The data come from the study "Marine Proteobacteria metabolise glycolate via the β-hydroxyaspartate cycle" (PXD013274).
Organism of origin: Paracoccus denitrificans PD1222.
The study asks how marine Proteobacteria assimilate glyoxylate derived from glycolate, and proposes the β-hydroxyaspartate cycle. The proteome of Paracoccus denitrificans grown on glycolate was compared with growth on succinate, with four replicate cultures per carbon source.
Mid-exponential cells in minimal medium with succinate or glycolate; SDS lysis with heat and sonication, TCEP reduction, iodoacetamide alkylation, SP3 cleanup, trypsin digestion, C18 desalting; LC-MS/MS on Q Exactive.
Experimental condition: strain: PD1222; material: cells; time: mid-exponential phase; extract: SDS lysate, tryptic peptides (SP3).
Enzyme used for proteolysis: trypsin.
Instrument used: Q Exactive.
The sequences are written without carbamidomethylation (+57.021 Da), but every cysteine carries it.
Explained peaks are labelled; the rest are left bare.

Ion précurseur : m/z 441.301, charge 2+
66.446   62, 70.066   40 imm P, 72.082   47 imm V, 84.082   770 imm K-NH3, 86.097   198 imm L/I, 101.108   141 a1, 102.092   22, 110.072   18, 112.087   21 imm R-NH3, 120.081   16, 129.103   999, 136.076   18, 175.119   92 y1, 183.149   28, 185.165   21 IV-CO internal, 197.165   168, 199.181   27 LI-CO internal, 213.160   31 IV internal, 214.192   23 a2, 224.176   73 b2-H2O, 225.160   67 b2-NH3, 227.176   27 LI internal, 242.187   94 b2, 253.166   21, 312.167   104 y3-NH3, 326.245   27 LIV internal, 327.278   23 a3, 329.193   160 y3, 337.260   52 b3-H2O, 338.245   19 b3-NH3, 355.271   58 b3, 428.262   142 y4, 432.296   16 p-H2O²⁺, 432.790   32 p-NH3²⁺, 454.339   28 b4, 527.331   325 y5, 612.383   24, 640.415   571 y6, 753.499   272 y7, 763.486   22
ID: KLIVVPGR (confidence 99%)
PTMs: none
Formula: C41H76N12O9
Calculated monoisotopic mass: 880.5858 Da
Cleavages seen: 6 of 7
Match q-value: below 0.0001
From protein: Leucine--tRNA ligase (leuS, A1B5Q5)
Taxon: Paracoccus denitrificans
Observed mass: 880.587 Da
Residues the ladder does not order: P6-G7